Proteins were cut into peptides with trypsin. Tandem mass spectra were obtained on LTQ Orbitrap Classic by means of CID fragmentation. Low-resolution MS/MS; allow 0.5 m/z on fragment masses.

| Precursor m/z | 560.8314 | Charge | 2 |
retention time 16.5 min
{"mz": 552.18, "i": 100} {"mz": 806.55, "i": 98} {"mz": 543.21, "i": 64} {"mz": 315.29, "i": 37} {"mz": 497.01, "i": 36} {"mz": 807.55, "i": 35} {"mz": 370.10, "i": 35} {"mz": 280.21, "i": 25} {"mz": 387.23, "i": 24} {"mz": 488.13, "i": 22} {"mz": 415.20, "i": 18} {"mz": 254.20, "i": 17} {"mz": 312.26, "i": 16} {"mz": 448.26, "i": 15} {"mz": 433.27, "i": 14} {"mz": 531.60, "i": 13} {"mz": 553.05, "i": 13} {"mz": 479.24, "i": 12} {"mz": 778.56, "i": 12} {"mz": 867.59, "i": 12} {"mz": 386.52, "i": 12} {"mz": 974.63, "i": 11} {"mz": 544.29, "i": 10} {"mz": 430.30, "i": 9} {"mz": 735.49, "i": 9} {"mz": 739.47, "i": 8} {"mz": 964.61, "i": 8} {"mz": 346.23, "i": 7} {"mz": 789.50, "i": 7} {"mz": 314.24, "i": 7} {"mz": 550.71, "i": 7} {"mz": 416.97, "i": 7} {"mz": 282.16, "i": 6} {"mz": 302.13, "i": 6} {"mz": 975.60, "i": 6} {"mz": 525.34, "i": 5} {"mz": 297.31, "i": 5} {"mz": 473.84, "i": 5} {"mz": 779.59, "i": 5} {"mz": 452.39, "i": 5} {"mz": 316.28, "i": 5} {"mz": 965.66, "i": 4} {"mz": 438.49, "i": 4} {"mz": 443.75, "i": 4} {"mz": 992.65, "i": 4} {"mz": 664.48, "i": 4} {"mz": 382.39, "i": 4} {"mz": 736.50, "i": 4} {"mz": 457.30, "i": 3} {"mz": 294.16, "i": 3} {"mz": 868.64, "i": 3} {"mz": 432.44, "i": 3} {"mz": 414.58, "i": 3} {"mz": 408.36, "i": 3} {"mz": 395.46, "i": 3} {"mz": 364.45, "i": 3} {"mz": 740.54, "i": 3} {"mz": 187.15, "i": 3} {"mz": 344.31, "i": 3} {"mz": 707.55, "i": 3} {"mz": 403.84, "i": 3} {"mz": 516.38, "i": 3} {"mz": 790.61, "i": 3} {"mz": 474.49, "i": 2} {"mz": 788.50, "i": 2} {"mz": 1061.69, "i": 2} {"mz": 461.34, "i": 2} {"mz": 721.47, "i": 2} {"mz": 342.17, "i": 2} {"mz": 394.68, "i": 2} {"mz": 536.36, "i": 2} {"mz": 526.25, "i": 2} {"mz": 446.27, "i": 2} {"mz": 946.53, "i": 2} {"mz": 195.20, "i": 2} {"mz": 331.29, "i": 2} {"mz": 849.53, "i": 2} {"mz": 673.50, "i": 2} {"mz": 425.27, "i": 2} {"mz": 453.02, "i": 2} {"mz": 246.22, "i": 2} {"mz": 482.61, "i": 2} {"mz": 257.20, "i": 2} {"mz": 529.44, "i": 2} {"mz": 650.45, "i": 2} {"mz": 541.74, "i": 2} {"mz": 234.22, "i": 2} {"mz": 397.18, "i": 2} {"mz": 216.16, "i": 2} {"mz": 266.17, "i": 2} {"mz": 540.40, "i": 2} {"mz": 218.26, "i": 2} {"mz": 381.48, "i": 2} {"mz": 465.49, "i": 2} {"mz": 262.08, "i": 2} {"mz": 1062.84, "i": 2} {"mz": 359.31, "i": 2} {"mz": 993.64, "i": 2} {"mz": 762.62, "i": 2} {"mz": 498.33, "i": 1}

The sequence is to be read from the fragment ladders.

The precursor sits at m/z 560.8314 with charge 2+, so the neutral mass is 1119.648 Da.

y series, read from the C-terminus, starting from water plus a proton (19.018):
y2 218.26: +199.24 = a gap that fits A + K/Q (order open)
y3 315.29: +97.03 = P
y5 457.30: +142.01 = possibly A + A
y 739.47: +282.17 = a gap, left open
y 867.59: +128.12 = K/Q
y 964.61: +97.02 = P
From the final y ion to the full peptide (MH+): 156.05 = R

b series, N-terminal end first, starting from the mass of a proton (1.007):
b2 254.20: +253.19 = a gap that fits P + R (order open)
b3 382.39: +128.19 = K/Q
b4 479.24: +96.85 = P
b5 536.36: +57.12 = G
b6 664.48: +128.12 = K/Q
b7 735.49: +71.01 = A
b8 806.55: +71.06 = A
b10 974.63: +168.08 = a gap that fits A + P (order open)
The whole peptide (MH+ - H2O) lies 128.01 above the last b ion, matching K/Q

Between the cleavages of b 974.63 and y 218.26, by the precursor mass: 71.23 = A

The peptide RPKPGQAAPAK is the match, with a theoretical mass of 1119.651 Da. These steps cannot tell K from Q.

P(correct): 99%
Ions assigned: y(2) at 218.26 | b(2) at 254.20 | y(3)-H2O at 297.31 | y(3) at 315.29 | b(3)-H2O at 364.45 | y(8) 2+ at 370.10 | b(3) at 382.39 | y(5) at 457.30 | b(4)-H2O at 461.34 | b(4) at 479.24 | b(10) 2+ at 488.13 | b(5) at 536.36 | parent-H2O 2+ at 552.18 | b(6) at 664.48 | a(7) at 707.55 | y(8)-H2O at 721.47 | b(7) at 735.49 | b(7) isotope at 736.50 | y(8) at 739.47 | y(8) isotope at 740.54 | a(8) at 778.56 | b(8)-H2O at 788.50 | b(8)-NH3 at 789.50 | b(8)-NH3 isotope at 790.61 | b(8) at 806.55 | b(8) isotope at 807.55 | y(9) at 867.59 | y(9) isotope at 868.64 | y(10) at 964.61 | y(10) isotope at 965.66 | b(10) at 974.63 | b(10) isotope at 975.60